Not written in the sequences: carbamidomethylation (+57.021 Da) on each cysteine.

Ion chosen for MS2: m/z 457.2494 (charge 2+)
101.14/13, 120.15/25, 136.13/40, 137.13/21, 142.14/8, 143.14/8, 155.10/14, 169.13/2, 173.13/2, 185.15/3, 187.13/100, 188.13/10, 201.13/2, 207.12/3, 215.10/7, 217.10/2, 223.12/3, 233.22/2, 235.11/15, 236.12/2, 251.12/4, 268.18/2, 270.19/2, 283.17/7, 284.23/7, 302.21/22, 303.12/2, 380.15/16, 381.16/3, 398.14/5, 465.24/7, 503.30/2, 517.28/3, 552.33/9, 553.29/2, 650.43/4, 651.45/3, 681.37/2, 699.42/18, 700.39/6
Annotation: {"y1+": 155.10, "y2+": 302.21, "y3+": 465.24, "y4+": 552.33, "y5+": 699.42, "b2+": 215.10, "y5-H2O+": 681.37, "a2+": 187.13, "imm(F)": 120.15, "imm(Y)": 136.13, "y4+ 13C": 553.29, "y5+ 13C": 700.39}
Best match: TIFSYFK[Label:13C(6)15N(2)]
How sure: firm
Other candidates: none
Modified residues: a heavy SILAC label on K7; Formula: C40[13C]6H64N6[15N]2O11; Theoretical neutral mass: 912.4837 Da; Precursor mass error: +0.6 ppm; Share of listed intensity explained: 62%; Cleavages seen: 5 of 6; Organism: Homo sapiens

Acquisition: Organism of origin: Homo sapiens. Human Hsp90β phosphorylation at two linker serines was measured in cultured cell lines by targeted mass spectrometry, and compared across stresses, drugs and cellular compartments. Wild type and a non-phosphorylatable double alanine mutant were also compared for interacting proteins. Instrument for these spectra: Orbitrap Fusion. Fragment m/z values are accurate only to about 0.5.